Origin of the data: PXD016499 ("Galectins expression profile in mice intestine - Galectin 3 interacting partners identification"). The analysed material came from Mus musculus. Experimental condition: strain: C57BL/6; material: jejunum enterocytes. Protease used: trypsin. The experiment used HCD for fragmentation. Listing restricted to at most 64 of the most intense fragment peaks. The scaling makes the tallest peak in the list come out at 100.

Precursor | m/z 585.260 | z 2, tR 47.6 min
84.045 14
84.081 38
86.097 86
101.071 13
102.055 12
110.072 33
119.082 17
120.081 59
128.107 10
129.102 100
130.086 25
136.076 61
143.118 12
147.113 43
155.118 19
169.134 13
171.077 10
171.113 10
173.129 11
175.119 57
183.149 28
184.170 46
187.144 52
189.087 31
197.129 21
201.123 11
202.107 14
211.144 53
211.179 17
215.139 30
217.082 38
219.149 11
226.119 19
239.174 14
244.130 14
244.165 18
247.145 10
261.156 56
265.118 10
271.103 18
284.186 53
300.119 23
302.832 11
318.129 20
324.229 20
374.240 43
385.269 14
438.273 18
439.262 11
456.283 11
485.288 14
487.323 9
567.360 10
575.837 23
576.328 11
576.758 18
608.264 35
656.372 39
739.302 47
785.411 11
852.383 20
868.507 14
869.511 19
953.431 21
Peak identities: imm. E-H2O = 84.045, imm. L/I = 86.097, imm. E = 102.055, y(1) = 175.119, a(2) = 189.087, b(2) = 217.082, b(3)-H2O = 300.119, b(3) = 318.129, y(4) = 608.264, y(5) = 739.302, y(6) = 852.383, y(7) = 953.431
Leading candidate: SETLMC[+57.0215]C[+57.0215]LR 0.99
Calculated monoisotopic mass: 1168.5039 Da
Intensity explained: 24%
Backbone bonds with an ion: 5 of 8
Protein match: Pyrethroid hydrolase Ces2e (Ces2e, Q8BK48)
Position in protein: 285-293
Organism: Mus musculus
Specificity: one end was not made by the enzyme